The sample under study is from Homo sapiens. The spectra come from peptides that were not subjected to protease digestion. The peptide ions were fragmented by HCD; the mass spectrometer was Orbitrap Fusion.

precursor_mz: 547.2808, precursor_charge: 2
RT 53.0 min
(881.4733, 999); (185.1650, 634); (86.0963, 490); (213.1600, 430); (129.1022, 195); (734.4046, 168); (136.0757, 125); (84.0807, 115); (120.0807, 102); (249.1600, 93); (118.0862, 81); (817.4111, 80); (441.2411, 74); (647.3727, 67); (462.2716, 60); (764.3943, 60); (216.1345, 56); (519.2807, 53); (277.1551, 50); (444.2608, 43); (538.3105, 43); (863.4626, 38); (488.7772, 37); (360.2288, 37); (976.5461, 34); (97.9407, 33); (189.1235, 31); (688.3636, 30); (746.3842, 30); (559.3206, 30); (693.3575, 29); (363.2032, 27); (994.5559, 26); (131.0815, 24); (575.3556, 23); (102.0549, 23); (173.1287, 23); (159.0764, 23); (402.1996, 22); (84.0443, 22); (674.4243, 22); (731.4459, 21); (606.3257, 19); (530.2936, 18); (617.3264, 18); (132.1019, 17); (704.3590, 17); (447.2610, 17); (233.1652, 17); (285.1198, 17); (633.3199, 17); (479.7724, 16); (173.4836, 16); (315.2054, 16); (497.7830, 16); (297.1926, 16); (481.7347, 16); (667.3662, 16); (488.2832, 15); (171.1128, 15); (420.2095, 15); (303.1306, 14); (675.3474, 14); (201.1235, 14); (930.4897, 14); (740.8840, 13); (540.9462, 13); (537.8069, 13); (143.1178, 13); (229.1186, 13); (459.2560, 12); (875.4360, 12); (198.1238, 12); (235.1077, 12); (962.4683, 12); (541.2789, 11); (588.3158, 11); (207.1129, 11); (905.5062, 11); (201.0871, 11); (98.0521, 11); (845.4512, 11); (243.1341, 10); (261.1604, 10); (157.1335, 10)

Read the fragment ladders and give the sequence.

Precursor m/z 547.2808, charge 2+, neutral mass 1092.547 Da.

y fragments, read from the C-terminus, starting with one water and one proton (19.018):
y1 132.1019: +113.0841 = L/I
y 488.2832: +356.1813 = unidentified residues
y 559.3206: +71.0374 = A
y 688.3636: +129.0430 = E
y 817.4111: +129.0475 = E
y 930.4897: +113.0786 = L/I
From: last y ion; to: whole peptide (MH+); difference: 163.06 = Y

In the b series, reading runs from the N-terminus and begins at a proton (1.007):
b2 277.1551: +276.1478 = possibly L/I + Y
b 962.4683: +685.3132 = unidentified residues
Going from the last b ion to the whole peptide (MH+ minus water): 113.08 = L/I

Reading, N- to C-terminus: YLEEA<gap 356.1813>L (unresolved stretches are given as masses). I and L are not distinguished.

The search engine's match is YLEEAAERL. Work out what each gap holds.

- AER: calculated 356.181, observed 356.1813
Calculated mass 1092.545 Da; observed 1092.547 Da.

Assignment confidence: 0.90
Alternative assignments: LYEAEERAL - 0.05
Peak labels, assuming the first:
- imm. E-H2O, 84.0443
- imm. L/I, 86.0963
- imm. E, 102.0549
- y1, 132.1019
- imm. Y, 136.0757
- a2, 249.1600
- b2, 277.1551
- b8(2+), 481.7347
- y4, 488.2832
- y5, 559.3206
- y6, 688.3636
- y7, 817.4111
- y8, 930.4897
- b8, 962.4683